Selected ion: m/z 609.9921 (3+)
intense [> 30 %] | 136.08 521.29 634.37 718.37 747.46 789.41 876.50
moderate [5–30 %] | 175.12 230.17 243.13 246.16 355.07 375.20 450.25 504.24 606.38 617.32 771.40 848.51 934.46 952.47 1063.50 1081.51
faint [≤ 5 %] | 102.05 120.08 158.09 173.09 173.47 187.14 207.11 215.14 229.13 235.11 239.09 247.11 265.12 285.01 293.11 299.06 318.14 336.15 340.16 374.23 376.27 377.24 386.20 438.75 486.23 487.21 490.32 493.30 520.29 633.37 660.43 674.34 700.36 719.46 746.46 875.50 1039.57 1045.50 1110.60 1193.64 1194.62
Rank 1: [TMT6plex]-GYALIEYATLEEAR (confidence 99%)
Chemical formula: C80[13C]4H131N18[15N]O26
Share of listed intensity explained: 91%
Bonds covered: 13 of 13
Species: Chaetomium thermophilum
Observed mass: 1826.954 Da
Order taken from the database: none
Assignments: 102.05 [imm. E], 136.08 [imm. Y], 158.09 [y1-17], 173.09 [internal-AT], 175.12 [y1], 187.14 [internal-TL-28], 207.11 [internal-YA-28], 215.14 [internal-TL], 229.13 [y2-17], 230.17 [tag ion], 235.11 [internal-YA], 243.13 [internal-IE], 246.16 [y2], 265.12 [internal-EY-28], 293.11 [internal-EY], 318.14 [internal-YAT-18], 336.15 [internal-YAT], 375.20 [y3], 386.20 [y7-18^2], 450.25 [b2], 486.23 [y4-18], 487.21 [y4-17], 493.30 [a3], 504.24 [y4], 521.29 [b3], 606.38 [a4], 617.32 [y5], 634.37 [b4], 700.36 [y6-18], 718.37 [y6], 719.46 [a5], 747.46 [b5], 771.40 [y13^2], 789.41 [y7], 848.51 [a6], 876.50 [b6], 934.46 [y8-18], 952.47 [y8], 1039.57 [b7], 1063.50 [y9-18], 1081.51 [y9], 1110.60 [b8], 1193.64 [b9-18]

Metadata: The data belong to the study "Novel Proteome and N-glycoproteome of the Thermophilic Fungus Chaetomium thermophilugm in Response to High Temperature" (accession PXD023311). The sample derives from Thermochaetoides thermophila. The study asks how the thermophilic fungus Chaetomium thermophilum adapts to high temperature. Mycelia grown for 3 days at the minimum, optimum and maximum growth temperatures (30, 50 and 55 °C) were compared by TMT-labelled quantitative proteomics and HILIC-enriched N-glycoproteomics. The sample: strain: CGMCC 3.17990; material: mycelium; medium: CCM medium; time: 3 days growth; temperature: 30, 50 and 55 °C mixed in one TMT set; fraction: 14. Proteins were cut into peptides with trypsin. Recorded with HCD fragmentation (instrument: Q Exactive Plus).